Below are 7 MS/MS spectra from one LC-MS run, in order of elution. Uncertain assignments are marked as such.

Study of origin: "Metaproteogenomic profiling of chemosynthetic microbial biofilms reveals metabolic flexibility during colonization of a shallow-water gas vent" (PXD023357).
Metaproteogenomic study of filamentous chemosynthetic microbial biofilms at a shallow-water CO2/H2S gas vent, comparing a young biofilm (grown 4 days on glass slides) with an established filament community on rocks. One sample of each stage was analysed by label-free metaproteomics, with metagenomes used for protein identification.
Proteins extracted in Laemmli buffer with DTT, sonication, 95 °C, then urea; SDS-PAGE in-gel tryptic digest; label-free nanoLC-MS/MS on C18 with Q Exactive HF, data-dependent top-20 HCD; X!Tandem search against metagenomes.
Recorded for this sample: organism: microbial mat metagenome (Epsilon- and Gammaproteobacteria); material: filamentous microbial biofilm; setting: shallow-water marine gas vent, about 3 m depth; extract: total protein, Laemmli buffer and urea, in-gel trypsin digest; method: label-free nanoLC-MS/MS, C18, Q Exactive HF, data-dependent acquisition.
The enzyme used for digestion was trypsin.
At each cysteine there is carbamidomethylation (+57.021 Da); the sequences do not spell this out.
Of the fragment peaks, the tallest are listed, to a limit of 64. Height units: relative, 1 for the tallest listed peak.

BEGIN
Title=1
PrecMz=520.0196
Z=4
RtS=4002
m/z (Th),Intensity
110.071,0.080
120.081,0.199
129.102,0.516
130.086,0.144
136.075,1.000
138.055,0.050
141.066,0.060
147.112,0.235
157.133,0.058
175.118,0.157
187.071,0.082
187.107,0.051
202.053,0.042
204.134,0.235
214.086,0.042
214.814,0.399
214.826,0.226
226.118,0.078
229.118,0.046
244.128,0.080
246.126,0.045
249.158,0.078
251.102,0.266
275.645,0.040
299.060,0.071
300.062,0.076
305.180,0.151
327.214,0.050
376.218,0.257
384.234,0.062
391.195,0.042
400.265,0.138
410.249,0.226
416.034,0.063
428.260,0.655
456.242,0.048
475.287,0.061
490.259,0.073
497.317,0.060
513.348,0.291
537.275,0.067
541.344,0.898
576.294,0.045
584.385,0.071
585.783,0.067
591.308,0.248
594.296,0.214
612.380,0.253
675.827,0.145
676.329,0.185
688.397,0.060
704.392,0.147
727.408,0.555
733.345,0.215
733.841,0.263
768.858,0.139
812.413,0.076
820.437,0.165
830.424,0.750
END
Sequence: not identified

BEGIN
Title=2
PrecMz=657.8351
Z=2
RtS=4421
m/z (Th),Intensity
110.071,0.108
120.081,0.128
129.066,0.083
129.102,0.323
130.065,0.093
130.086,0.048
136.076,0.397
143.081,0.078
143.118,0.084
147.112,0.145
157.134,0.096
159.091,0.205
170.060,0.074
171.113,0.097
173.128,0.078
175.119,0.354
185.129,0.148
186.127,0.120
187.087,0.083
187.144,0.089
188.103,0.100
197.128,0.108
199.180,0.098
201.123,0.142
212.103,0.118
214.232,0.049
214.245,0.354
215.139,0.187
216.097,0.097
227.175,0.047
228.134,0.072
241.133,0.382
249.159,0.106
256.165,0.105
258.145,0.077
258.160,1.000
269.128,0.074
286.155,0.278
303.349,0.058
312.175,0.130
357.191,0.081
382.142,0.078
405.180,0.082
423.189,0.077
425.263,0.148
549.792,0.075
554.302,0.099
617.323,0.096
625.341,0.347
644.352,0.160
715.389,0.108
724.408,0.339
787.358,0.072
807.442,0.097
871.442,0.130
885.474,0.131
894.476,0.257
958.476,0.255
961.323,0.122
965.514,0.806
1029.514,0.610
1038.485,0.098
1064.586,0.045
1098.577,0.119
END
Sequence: WVASM(+15.99)VAE(+14.02)VHR
Certainty: weak, 60%
Peaks accounted for:
- 175.119: y1
- 312.175: y2
- 554.302: y4
- 625.341: y5
- 724.408: y6
- 871.442: y7
- 958.476: y8
- 1029.514: y9
- 286.155: b2
- 357.191: b3
- 807.442: y7-CH4SO
- 894.476: y8-CH4SO
- 965.514: y9-CH4SO
- 1064.586: y10-CH4SO
- 258.160: a2
- 258.145: internal-VAS
- 405.180: internal-VASM(+15.99)
- 110.071: imm(H)
- 159.091: imm(W)

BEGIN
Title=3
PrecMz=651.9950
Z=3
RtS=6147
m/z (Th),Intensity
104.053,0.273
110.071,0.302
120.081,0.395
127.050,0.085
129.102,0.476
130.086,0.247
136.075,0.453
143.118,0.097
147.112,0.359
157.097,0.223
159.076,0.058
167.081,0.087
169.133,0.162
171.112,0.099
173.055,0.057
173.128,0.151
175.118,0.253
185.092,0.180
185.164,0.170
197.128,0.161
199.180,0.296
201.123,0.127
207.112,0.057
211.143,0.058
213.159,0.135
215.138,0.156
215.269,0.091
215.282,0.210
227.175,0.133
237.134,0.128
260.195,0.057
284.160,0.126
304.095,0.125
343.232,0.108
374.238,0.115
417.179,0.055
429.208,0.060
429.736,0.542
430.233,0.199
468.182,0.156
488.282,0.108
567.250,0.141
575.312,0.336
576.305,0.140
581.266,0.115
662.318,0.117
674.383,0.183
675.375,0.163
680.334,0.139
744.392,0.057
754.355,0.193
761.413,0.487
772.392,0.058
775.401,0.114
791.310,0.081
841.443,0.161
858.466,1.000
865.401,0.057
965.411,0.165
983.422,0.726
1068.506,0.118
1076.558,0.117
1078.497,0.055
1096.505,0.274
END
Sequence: GDMIVHTNN(+0.98)LPSVSNNLK
Certainty: moderate, 70%
Runners-up: GDMIVHTN(+0.98)NLPSVSNNLK (very weak, 30%)
The doubt is over which residue is modified.
Peaks accounted for (top candidate):
- 147.112: y1
- 260.195: y2
- 374.238: y3
- 488.282: y4
- 575.312: y5
- 674.383: y6
- 761.413: y7
- 858.466: y8
- 429.736: y8^2
- 173.055: b2
- 304.095: b3
- 417.179: b4
- 754.355: b7
- 983.422: b9
- 1096.505: b10
- 129.102: y1-H2O
- 130.086: y1-NH3
- 744.392: y7-NH3
- 841.443: y8-NH3
- 965.411: b9-H2O
- 1078.497: b10-H2O
- 1068.506: a10
- 157.097: internal-PS-CO
- 167.081: internal-PS-H2O
- 185.092: internal-PS
- 185.164: internal-IV-CO
- 211.143: internal-LP
- 213.159: internal-IV
- 237.134: internal-VH
- 284.160: internal-PSV
- 429.208: internal-SNNL
- 468.182: internal-HTNN(+0.98)
- 104.053: imm(M)
- 110.071: imm(H)

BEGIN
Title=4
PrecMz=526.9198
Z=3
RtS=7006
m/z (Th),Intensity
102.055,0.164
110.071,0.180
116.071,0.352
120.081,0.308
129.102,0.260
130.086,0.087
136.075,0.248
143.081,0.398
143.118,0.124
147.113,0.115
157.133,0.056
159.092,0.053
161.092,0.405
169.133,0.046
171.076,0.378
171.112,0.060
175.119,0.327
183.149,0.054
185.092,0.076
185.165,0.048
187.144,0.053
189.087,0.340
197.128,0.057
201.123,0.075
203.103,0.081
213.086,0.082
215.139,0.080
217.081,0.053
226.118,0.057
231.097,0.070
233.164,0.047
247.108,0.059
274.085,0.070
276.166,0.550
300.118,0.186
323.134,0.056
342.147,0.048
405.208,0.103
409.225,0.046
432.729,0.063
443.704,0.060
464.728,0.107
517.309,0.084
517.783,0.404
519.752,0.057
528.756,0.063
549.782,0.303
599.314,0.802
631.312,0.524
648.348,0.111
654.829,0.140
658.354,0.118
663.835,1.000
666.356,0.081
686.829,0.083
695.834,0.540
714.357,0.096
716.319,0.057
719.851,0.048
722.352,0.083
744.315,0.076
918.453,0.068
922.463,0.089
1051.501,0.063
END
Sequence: no peptide assigned

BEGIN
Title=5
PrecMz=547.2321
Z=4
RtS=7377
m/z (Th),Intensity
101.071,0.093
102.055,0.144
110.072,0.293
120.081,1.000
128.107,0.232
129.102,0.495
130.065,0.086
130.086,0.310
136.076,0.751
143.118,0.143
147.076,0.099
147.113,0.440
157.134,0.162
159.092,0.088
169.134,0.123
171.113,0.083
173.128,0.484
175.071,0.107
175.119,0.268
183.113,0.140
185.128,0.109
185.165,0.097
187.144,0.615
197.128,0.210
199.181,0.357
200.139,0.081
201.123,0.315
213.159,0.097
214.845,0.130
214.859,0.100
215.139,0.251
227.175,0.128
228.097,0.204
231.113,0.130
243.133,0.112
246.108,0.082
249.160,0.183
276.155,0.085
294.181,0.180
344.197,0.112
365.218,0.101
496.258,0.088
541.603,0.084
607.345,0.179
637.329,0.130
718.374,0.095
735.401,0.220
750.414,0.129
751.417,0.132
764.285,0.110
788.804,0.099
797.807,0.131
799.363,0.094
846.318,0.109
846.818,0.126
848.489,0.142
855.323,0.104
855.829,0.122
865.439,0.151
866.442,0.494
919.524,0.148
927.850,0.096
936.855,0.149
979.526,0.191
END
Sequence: VTLYDGSFHDVDSSEMAFK + a calcium ion in place of two protons (+37.947 Da) (site open)
Certainty: strong, 90%
Peaks accounted for:
- 147.113: y1
- 294.181: y2
- 365.218: y3
- 183.113: y3^2
- 496.258: y4
- 799.363: y7
- 797.807: y14^2
- 855.323: y15^2
- 936.855: y16^2
- 201.123: b2
- 129.102: y1-H2O
- 130.086: y1-NH3
- 788.804: y14-H2O^2
- 846.318: y15-H2O^2
- 846.818: y15-NH3^2
- 927.850: y16-H2O^2
- 173.128: a2
- 102.055: imm(E)
- 110.072: imm(H)
- 120.081: imm(F)
- 136.076: imm(Y)
- 855.829: y15^2+i

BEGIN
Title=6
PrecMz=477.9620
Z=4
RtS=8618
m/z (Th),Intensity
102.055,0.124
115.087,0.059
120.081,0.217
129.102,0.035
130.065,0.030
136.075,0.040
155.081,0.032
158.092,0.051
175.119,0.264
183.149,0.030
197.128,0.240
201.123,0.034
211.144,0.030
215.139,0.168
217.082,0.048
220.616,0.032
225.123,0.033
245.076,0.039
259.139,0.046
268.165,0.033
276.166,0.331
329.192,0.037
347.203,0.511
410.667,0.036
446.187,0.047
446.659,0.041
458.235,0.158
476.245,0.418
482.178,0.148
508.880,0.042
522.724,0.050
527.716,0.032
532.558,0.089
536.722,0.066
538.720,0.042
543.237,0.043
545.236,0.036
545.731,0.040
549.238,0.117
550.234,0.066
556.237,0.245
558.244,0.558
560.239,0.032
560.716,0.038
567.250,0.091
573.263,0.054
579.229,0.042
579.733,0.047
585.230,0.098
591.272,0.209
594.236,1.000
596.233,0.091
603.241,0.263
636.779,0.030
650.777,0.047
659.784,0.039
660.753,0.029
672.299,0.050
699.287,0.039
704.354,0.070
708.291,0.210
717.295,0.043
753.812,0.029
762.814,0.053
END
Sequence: ELAAFSQFASDLDEATR plus a calcium ion in place of two protons (+37.947 Da), site not determined
Certainty: weak, 40%
Peaks accounted for:
- 175.119: y1
- 276.166: y2
- 347.203: y3
- 476.245: y4
- 591.272: y5
- 704.354: y6
- 762.814: y13^2
- 158.092: y1-NH3
- 259.139: y2-NH3
- 329.192: y3-H2O
- 458.235: y4-H2O
- 573.263: y5-H2O
- 753.812: y13-H2O^2
- 225.123: b2-H2O
- 102.055: a1
- 215.139: a2
- 120.081: imm(F)

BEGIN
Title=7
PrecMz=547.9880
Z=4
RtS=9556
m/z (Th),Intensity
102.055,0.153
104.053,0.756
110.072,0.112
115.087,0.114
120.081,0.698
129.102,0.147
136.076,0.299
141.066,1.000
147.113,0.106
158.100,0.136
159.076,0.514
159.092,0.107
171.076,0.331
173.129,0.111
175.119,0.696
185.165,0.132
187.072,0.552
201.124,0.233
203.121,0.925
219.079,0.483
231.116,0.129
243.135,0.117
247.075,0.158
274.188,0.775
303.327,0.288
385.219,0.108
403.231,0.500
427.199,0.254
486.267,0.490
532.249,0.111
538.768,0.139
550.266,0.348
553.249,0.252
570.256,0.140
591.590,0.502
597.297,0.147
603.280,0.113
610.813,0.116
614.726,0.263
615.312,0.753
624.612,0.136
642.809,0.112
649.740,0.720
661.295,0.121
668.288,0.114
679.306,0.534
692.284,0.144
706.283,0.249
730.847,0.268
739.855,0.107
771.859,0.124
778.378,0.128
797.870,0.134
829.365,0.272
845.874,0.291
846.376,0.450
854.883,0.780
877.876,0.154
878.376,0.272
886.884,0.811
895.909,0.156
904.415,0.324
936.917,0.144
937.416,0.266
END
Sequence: ADMVDDEELLELVEM(+15.99)EVR plus a calcium ion in place of two protons (+37.947 Da), site not determined
Certainty: strong, 90%
Peaks accounted for:
- 175.119: y1
- 274.188: y2
- 403.231: y3
- 550.266: y4
- 679.306: y5
- 778.378: y6
- 642.809: y10^2
- 771.859: y12^2
- 829.365: y13^2
- 886.884: y14^2
- 187.072: b2
- 385.219: y3-H2O
- 486.267: y4-CH4SO
- 615.312: y5-CH4SO
- 661.295: y5-H2O
- 610.813: y10-CH4SO^2
- 739.855: y12-CH4SO^2
- 854.883: y14-CH4SO^2
- 877.876: y14-H2O^2
- 878.376: y14-NH3^2
- 159.076: a2
- 102.055: imm(E)
- 104.053: imm(M)